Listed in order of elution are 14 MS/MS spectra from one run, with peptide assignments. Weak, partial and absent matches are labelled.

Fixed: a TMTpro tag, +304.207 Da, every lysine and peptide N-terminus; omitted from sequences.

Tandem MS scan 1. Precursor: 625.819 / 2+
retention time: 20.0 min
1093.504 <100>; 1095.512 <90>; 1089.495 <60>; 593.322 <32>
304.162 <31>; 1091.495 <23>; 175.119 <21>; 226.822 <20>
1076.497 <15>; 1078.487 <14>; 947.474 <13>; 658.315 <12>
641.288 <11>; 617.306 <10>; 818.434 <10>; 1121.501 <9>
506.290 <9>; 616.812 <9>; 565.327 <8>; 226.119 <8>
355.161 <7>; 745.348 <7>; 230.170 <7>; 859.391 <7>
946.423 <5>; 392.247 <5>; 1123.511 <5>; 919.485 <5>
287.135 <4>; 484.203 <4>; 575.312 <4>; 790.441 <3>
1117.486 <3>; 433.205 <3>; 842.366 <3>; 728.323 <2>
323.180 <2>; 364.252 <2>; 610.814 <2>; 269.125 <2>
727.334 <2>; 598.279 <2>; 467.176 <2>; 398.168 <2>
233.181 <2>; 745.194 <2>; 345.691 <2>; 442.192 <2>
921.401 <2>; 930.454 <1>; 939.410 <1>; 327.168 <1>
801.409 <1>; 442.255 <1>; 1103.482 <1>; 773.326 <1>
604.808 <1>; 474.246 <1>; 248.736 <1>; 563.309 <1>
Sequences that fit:
1. SNSPQEER, probability 0.99
Cleavages seen: 6 of 7
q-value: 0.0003
Fragment assignments:
ion	m/z
y1	175.119
y2-NH3	287.135
y2	304.162
int PQE	355.161
a1	364.252
b1	392.247
y3	433.205
int SPQE	442.192
int PQEE	484.203
b2	506.290
a3	565.327
b3-H2O	575.312
b3	593.322
precursor-H2O++	616.812
precursor-NH3++	617.306
y5-NH3	641.288
y5	658.315
y6-H2O	727.334
y6-NH3	728.323
y6	745.348
a5	790.441
b5-NH3	801.409
b5	818.434
y7-NH3	842.366
y7	859.391
a6	919.485
b6-NH3	930.454
b6	947.474

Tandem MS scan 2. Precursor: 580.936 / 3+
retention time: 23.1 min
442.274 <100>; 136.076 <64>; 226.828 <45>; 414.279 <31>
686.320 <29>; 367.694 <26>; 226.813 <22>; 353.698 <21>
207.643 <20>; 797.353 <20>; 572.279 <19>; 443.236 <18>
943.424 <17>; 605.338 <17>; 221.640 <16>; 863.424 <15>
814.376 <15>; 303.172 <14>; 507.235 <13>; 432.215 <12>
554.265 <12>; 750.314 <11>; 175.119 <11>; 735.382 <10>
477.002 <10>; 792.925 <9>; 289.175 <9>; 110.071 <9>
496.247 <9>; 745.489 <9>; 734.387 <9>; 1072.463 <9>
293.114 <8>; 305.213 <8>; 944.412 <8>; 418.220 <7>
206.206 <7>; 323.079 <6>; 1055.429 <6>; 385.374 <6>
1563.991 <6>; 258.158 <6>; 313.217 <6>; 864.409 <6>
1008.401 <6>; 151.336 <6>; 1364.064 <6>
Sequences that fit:
1. HYEEQNENAM(ox)R, probability 0.99
Cleavages seen: 7 of 10
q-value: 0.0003
Fragment assignments:
ion	m/z
H immonium	110.071
Y immonium	136.076
y1	175.119
b1++	221.640
y2-CH4SO	258.158
int YE	293.114
b2++	303.172
intact tag	305.213
b3++	367.694
a1	414.279
b4++	432.215
b1	442.274
y4-CH4SO	443.236
b5++	496.247
y4	507.235
y5-CH4SO	572.279
b2	605.338
y6-CH4SO	686.320
b3	734.387
y6	750.314
y7-CH4SO	814.376
b4	863.424
y8-CH4SO	943.424
y9-CH4SO	1072.463

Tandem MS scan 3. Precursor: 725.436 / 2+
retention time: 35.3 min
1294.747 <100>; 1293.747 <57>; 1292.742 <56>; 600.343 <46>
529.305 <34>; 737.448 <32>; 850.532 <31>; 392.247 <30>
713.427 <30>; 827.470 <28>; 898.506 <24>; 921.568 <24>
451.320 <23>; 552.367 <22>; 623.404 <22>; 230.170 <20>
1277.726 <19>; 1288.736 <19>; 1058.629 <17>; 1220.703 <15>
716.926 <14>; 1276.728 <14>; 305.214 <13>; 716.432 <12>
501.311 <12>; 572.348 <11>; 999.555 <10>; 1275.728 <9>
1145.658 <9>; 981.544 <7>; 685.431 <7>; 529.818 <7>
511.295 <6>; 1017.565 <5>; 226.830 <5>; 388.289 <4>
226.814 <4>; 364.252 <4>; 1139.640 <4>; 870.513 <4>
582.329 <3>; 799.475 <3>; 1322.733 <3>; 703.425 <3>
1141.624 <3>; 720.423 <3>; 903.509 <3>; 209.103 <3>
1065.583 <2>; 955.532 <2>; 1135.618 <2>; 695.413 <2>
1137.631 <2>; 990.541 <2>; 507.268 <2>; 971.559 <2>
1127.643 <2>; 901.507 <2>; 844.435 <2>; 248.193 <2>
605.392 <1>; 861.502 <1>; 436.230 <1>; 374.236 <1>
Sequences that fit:
1. SHALNATK, probability 0.99
Cleavages seen: 7 of 7
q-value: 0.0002
Fragment assignments:
ion	m/z
int HA	209.103
intact tag	305.214
a1	364.252
b1	392.247
int HALN	436.230
y1	451.320
a2	501.311
b2-H2O	511.295
b2	529.305
y7++	529.818
y2	552.367
a3	572.348
b3-H2O	582.329
b3	600.343
y3-H2O	605.392
y3	623.404
a4	685.431
b4-H2O	695.413
b4	713.427
precursor-H2O++	716.432
precursor-NH3++	716.926
y4-NH3	720.423
y4	737.448
a5	799.475
b5	827.470
y5	850.532
a6	870.513
b6	898.506
y6	921.568
a7	971.559
b7-H2O	981.544
b7	999.555
y7	1058.629

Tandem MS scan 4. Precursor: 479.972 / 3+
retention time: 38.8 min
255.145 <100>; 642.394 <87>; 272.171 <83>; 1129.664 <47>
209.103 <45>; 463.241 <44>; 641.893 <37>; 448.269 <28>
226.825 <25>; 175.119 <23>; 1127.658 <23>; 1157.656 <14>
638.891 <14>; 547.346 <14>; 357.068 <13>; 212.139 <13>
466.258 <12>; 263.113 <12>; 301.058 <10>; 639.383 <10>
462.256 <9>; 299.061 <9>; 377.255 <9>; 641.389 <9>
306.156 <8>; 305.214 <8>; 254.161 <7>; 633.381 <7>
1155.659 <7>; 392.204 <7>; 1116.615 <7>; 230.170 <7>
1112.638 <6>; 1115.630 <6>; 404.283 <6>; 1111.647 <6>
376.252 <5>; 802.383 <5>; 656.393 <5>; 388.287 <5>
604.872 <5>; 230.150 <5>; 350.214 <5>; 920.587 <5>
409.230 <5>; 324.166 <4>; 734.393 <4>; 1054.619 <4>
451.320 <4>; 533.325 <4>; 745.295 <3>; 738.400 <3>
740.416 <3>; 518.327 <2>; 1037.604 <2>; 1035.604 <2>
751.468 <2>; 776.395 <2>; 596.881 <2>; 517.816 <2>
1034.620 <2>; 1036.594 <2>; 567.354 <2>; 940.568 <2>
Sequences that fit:
1. VEQKVAR, probability 0.65
2. other, probability 0.35
Fragment assignments:
ion	m/z
y1	175.119
intact tag	305.214
b1	404.283
y6++	517.816
b2	533.325
b4++	547.346
b5++	596.881
y6	1034.620

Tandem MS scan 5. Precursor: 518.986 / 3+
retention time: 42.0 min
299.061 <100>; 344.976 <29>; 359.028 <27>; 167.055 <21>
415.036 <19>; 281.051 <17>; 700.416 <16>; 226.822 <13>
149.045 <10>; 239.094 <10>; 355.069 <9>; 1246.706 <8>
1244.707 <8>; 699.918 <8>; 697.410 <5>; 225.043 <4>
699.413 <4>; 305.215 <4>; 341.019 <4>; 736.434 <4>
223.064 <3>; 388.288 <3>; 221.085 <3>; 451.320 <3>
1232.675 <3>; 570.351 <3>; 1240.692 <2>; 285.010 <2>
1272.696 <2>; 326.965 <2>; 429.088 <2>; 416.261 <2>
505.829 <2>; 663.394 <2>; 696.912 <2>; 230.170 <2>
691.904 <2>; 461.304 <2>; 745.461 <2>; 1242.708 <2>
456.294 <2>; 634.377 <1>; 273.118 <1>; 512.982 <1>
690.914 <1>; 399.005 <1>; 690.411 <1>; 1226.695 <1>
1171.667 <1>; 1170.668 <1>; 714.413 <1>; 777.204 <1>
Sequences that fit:
1. SSKVEQLR, probability 0.90
Cleavages seen: 5 of 7
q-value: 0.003
Fragment assignments:
ion	m/z
intact tag	305.215
y3	416.261
b3++	456.294
b4++	505.829
precursor-H2O+++	512.982
b5++	570.351
b6++	634.377
b7++	690.914

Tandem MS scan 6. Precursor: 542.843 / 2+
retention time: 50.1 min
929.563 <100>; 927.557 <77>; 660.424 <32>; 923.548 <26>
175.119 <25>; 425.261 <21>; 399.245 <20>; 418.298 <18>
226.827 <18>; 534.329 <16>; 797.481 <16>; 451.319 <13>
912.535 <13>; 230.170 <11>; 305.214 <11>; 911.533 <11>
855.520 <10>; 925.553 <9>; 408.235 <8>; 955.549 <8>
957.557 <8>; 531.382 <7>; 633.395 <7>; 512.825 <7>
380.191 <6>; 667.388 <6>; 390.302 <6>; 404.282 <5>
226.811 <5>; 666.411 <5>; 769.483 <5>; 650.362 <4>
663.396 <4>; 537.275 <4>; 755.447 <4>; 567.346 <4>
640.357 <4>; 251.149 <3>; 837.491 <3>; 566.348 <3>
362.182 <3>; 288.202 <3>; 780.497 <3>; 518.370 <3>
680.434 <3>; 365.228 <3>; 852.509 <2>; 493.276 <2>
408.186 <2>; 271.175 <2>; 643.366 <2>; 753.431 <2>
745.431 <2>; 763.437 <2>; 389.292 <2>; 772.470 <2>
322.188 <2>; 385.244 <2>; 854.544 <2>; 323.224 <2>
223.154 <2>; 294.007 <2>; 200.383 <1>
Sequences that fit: no peptide assigned

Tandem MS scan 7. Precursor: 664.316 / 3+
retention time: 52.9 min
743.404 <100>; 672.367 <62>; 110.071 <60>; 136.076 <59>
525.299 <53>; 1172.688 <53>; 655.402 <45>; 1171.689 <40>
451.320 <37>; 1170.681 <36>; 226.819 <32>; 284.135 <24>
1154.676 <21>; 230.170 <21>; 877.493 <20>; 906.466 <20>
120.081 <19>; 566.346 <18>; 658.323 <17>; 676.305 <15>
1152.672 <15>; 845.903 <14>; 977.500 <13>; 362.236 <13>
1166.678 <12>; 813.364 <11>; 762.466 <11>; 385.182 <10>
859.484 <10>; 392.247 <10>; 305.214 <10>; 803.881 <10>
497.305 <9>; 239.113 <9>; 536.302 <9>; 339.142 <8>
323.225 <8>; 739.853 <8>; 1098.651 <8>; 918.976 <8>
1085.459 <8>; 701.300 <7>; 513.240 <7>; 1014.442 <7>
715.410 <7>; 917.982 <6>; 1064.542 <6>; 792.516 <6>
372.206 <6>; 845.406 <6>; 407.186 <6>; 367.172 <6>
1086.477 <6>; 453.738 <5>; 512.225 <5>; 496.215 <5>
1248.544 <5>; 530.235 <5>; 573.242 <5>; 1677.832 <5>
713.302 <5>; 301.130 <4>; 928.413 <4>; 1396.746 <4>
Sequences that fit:
1. GYFAYASNHYQTHQ, probability 0.99
Cleavages seen: 12 of 13
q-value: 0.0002
Fragment assignments:
ion	m/z
H immonium	110.071
F immonium	120.081
Y immonium	136.076
int TH	239.113
y2	284.135
int HY	301.130
intact tag	305.214
int SNH	339.142
b1	362.236
y3-H2O	367.172
y3	385.182
y6++	407.186
y4-NH3	496.215
a2	497.305
y4	513.240
b2	525.299
int HYQT	530.235
b9++	658.323
b3	672.367
y5	676.305
a4	715.410
b10++	739.853
b4	743.404
b11++	803.881
y6	813.364
b12-H2O++	845.406
b12-NH3++	845.903
b5	906.466
b6	977.500
y8	1014.442
b7	1064.542
y10	1248.544

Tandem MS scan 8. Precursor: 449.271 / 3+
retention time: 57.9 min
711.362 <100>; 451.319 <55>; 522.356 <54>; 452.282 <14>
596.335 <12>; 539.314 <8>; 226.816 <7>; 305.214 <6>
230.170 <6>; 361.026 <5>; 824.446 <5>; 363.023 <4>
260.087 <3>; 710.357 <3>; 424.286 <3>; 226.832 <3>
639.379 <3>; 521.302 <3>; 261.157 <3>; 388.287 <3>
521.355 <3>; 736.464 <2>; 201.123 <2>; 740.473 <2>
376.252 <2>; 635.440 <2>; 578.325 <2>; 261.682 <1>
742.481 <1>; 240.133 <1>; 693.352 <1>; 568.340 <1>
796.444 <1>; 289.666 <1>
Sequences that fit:
1. FSGDIAK, probability 0.98
Cleavages seen: 6 of 6
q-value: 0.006
Fragment assignments:
ion	m/z
int SGD	260.087
y2++	261.682
intact tag	305.214
a1	424.286
y1	451.319
b1	452.282
b2-H2O	521.302
y2	522.356
b2	539.314
a3	568.340
b3-H2O	578.325
b3	596.335
y3	635.440
b4-H2O	693.352
b4	711.362
b5	824.446

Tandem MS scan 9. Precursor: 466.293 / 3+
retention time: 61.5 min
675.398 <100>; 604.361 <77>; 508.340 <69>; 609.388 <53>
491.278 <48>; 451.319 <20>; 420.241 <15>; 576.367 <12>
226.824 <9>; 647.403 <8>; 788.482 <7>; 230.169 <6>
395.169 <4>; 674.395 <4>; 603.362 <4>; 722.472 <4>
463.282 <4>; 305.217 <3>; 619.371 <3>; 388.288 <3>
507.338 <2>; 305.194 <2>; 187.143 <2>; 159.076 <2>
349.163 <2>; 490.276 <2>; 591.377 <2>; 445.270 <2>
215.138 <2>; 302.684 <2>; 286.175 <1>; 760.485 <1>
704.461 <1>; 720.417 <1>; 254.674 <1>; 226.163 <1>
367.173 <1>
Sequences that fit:
1. DALAITGK, probability 0.99
Cleavages seen: 7 of 7
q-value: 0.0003
Fragment assignments:
ion	m/z
int TG	159.076
int IT-CO	187.143
int IT	215.138
y1++	226.163
y2++	254.674
int AIT	286.175
y3++	305.194
b1	420.241
y1	451.319
a2	463.282
b2	491.278
y2	508.340
a3	576.367
y3-H2O	591.377
b3	604.361
y3	609.388
a4	647.403
b4	675.398
y4-H2O	704.461
y4	722.472
a5	760.485
b5	788.482

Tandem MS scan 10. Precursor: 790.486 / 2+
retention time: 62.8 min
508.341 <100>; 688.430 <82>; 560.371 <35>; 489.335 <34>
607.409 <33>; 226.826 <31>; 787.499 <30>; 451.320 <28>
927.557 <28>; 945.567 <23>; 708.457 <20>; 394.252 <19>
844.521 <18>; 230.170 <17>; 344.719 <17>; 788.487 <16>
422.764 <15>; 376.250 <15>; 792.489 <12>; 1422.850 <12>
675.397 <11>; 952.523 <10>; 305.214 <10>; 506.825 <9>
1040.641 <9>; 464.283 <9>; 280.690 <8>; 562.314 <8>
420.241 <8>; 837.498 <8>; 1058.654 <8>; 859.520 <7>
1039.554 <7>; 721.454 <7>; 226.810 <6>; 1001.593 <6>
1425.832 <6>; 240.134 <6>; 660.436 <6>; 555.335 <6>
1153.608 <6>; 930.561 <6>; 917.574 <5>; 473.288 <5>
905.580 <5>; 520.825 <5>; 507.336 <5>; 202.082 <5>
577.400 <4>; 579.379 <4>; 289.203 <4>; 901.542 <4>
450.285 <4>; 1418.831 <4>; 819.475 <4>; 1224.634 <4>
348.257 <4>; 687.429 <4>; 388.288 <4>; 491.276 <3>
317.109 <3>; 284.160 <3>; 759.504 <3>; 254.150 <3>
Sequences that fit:
1. DAALIAAAQK, probability 0.90
Cleavages seen: 9 of 9
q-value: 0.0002
Fragment assignments:
ion	m/z
intact tag	305.214
b1	420.241
y1	451.320
b2	491.276
b3	562.314
y2	579.379
b4	675.397
y4	721.454
b5	788.487
y5	792.489
b6	859.520
y6	905.580
b7	930.561
b8	1001.593
Likely co-fragmented peptide: AIAQVGTISANSDETVGK/3 at m/z 790.44, with b2 489.335, y2 508.341, b3 560.371, y3 607.409, b4 688.430, y4 708.457, b5 787.499, y5 837.498, b6 844.521, b7 945.567, y6 952.523, y7 1039.554, b8 1058.654, y8 1153.608, y9 1224.634

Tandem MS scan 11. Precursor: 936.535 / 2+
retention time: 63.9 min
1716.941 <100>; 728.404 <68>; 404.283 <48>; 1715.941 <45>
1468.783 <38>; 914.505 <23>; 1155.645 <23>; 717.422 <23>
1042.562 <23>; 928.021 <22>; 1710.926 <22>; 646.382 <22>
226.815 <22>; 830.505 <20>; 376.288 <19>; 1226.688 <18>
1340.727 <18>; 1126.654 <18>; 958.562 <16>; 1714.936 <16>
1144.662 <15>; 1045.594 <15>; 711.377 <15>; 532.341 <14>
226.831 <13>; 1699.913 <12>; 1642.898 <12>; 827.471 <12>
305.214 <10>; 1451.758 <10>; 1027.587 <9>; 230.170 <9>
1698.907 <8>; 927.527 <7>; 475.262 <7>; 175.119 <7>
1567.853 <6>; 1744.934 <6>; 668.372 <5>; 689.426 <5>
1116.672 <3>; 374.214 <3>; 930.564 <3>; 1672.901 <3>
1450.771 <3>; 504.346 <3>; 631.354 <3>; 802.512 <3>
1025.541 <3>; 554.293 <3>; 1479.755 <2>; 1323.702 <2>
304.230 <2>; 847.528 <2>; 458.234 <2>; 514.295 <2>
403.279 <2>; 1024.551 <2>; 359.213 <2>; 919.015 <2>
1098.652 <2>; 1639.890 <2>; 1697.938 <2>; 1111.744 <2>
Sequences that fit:
1. VQNALQSVPGVTQAR, probability 0.99
Cleavages seen: 12 of 14
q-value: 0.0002
Fragment assignments:
ion	m/z
y1	175.119
intact tag	305.214
y3	374.214
a1	376.288
b1	404.283
y4-NH3	458.234
y4	475.262
a2	504.346
b2	532.341
int PGVTQA	554.293
y6	631.354
b3	646.382
a4	689.426
y7-NH3	711.377
b4	717.422
y7	728.404
a5	802.512
y8	827.471
b5	830.505
y9	914.505
precursor-H2O++	927.527
precursor-NH3++	928.021
a6	930.564
b6	958.562
y10-H2O	1024.551
y10-NH3	1025.541
b7-H2O	1027.587
y10	1042.562
b7	1045.594
a8	1116.672
b8-H2O	1126.654
b8	1144.662
y11	1155.645
y12	1226.688
y13-NH3	1323.702
y13	1340.727
y14-H2O	1450.771
y14-NH3	1451.758
y14	1468.783
b14	1697.938

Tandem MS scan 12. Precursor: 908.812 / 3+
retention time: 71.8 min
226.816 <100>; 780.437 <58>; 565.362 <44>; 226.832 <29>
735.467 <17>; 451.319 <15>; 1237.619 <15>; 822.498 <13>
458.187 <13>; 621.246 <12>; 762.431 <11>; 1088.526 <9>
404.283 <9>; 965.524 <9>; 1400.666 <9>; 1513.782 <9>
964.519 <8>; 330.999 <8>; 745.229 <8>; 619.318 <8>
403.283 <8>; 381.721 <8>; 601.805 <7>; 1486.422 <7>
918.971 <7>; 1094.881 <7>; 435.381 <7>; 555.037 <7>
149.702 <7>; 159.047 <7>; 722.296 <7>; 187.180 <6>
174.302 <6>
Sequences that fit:
1. VSSTTPSSGEYLLEM(ox)SGINK, probability 0.99
Cleavages seen: 10 of 19
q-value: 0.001
Fragment assignments:
ion	m/z
b1	404.283
y1	451.319
int PSSGE	458.187
y2	565.362
int PSSGEY	621.246
y4	735.467
b5-H2O	762.431
b5	780.437
y5	822.498
b7	964.519
b7 isotope	965.524
b10	1237.619
b11	1400.666
b12	1513.782

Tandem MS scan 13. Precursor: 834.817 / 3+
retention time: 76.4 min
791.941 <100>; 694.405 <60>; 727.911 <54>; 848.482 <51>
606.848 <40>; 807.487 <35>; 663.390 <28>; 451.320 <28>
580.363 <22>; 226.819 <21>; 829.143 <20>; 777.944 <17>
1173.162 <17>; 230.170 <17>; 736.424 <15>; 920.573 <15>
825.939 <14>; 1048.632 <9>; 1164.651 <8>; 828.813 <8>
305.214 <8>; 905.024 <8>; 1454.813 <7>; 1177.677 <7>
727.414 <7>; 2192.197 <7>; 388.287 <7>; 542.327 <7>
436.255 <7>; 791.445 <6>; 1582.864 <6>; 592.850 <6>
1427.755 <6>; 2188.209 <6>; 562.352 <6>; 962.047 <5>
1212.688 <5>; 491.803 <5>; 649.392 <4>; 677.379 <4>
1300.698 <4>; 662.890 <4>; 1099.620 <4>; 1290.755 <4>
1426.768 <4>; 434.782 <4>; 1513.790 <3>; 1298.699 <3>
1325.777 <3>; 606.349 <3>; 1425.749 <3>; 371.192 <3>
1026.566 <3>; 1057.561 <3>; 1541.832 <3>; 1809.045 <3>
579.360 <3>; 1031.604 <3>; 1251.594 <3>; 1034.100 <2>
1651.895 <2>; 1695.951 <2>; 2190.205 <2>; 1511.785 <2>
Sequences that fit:
1. MKNTELEQLINEK, probability 0.99
Cleavages seen: 12 of 12
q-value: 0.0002
Fragment assignments:
ion	m/z
intact tag	305.214
int LEQ	371.192
b2++	434.782
b1	436.255
y1	451.320
b3++	491.803
b4++	542.327
y2-H2O	562.352
y2	580.363
b5++	606.848
b6++	663.390
y3-NH3	677.379
y3	694.405
b7++	727.911
b8++	791.941
y4	807.487
precursor-H2O+++	828.813
precursor-NH3+++	829.143
b9++	848.482
b10++	905.024
y5	920.573
b11++	962.047
b12++	1026.566
y6-NH3	1031.604
y12++	1034.100
y6	1048.632
y7	1177.677
b5	1212.688
y8	1290.755
b6	1325.777
b7	1454.813
b8	1582.864
b9	1695.951
b10	1809.045

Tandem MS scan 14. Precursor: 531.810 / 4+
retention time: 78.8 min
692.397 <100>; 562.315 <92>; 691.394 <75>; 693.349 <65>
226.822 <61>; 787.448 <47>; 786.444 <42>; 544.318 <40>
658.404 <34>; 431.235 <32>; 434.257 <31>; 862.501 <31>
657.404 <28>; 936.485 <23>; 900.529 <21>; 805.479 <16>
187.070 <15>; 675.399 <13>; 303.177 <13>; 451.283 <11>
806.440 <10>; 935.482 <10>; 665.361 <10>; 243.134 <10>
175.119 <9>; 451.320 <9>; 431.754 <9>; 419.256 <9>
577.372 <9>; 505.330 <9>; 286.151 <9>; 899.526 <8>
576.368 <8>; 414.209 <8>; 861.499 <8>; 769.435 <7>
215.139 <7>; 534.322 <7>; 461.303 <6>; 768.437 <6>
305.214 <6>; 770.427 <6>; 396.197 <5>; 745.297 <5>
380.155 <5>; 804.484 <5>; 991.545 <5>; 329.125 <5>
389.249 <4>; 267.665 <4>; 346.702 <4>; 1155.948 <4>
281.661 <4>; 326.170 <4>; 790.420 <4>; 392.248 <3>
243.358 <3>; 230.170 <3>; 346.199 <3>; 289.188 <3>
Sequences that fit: not identified

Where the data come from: Proteins were digested with trypsin. The instrument used was Orbitrap Fusion Lumos.